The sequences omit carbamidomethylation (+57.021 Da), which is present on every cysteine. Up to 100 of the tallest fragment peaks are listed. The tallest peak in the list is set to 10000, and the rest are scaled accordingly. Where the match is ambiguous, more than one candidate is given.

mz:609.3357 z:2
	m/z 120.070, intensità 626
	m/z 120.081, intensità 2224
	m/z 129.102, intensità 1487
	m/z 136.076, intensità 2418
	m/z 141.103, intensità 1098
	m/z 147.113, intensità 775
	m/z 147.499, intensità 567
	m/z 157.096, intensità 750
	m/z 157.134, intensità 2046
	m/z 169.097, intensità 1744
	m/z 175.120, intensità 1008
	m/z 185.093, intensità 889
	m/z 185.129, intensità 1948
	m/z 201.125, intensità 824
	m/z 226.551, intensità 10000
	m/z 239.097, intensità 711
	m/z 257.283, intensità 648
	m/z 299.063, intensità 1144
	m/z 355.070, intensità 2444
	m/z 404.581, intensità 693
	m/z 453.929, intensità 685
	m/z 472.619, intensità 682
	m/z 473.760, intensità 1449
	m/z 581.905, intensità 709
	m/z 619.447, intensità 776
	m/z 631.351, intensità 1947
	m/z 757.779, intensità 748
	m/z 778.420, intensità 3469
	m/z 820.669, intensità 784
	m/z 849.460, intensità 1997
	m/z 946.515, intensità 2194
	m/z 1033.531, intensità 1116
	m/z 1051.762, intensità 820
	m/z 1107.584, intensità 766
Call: ALSPAFSNAAIR
Estimated probability: 0.99
Modified residues: none
Formula: C54H88N16O16
Calculated monoisotopic mass: 1216.6564 Da
Order not shown by the fragments: A1-L2, S7-I11
Peak identities:
y1 175.120
y6 631.351
y7 778.420
y8 849.460
y9 946.515
y9++ 473.760
y10 1033.531
b2 185.129
a2 157.134
imm. F 120.081

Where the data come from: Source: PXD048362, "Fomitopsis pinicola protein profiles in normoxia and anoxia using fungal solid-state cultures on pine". Organism: Fomitopsis pinicola. The peptides result from digestion with trypsin. Instrument of acquisition: Orbitrap Exploris 480.